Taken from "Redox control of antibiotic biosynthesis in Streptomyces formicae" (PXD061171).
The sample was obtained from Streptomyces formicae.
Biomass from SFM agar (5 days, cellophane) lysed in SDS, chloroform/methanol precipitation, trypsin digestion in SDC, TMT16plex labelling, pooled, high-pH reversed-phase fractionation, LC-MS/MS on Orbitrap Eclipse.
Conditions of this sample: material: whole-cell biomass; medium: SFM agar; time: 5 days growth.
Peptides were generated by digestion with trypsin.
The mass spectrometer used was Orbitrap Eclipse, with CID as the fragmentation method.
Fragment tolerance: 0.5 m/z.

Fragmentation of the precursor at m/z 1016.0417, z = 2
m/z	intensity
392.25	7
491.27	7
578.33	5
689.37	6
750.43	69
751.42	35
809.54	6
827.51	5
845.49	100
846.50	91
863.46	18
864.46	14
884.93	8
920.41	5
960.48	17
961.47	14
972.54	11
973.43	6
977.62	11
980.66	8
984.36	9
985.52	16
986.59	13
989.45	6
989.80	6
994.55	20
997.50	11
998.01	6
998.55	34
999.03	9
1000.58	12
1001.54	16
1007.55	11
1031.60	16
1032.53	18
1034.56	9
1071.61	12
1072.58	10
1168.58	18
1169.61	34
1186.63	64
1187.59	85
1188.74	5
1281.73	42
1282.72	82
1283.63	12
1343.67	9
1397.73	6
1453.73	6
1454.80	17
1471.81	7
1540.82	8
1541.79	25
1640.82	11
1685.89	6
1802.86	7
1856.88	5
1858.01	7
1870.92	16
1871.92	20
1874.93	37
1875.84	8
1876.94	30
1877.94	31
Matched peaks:
- 689.37: y6
- 845.49: y8 +GV
- 960.48: y9 +D
- 1031.60: y10 +A
- 1168.58: y11 +H
- 1281.73: y12 +L
- 1540.82: y15 +SGD
- 392.25: b1 +(tmtpro)-S
- 491.27: b2 +V
- 578.33: b3 +S
- 750.43: b5 +GD
- 863.46: b6 +L
- 1000.58: b7 +H
- 1071.61: b8 +A
- 1186.63: b9 +D
- 1856.88: b16
- 827.51: y8-H2O
- 972.54: a7
- 751.42: b5 isotope
- 1072.58: b8 isotope
- 1858.01: b16 isotope
Interpretation: (tmtpro)-SVSGDLHADGVQTLTAR, 99%
Formula: C79[13C]7H144N24[15N]2O30
Theoretical neutral mass: 2030.0717 Da
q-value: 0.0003
Protein match: DUF4097 domain-containing protein (KY5_2565, A0A291Q7X3)
Position in protein: 155-171